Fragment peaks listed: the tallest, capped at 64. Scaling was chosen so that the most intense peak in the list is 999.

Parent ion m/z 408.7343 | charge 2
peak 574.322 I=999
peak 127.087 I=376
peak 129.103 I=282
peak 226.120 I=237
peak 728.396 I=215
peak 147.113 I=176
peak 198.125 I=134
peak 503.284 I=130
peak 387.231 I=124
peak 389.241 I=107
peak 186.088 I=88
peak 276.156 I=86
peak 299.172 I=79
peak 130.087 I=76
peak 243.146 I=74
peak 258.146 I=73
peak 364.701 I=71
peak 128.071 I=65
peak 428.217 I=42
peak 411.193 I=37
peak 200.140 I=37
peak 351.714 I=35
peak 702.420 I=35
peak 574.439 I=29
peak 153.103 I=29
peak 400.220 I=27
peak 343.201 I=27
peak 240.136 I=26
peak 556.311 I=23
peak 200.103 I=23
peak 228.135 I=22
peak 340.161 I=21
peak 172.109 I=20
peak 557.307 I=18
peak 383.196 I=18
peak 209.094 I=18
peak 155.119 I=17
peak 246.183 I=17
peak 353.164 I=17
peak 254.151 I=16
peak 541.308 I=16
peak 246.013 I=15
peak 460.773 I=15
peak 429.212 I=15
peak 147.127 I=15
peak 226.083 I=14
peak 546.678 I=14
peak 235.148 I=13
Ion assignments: 147.11 is y1 +K; 276.16 is y2 +E; 389.24 is y3 +L; 503.28 is y4 +N; 574.32 is y5 +A; 702.42 is y6 +K; 351.71 is y6^2+; 243.15 is b2 +(+43.01)-AK; 541.31 is b5 +ANL; 129.10 is y1-H2O; 130.09 is y1-NH3; 258.15 is y2-H2O; 556.31 is y5-H2O; 343.20 is y6-NH3^2+; 226.12 is b2-NH3; 400.22 is prec-NH3^2+; 186.09 is AN internal; 200.14 is KA internal; 228.14 is NL internal; 299.17 is ANL internal; 428.22 is ANLE internal
Putative peptide: (+43.01)-AKANLEK
ID confidence: about even
Not ruled out: AK(+43.01)ANLEK (about even)
Precursor neutral mass: 815.454 Da

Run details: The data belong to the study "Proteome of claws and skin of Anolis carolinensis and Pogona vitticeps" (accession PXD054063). The study's record names Anolis carolinensis and Pogona vitticeps. Experimental condition: material: back skin. The digestion used trypsin. Instrument used: Orbitrap Exploris 480. Fragmentation used: HCD.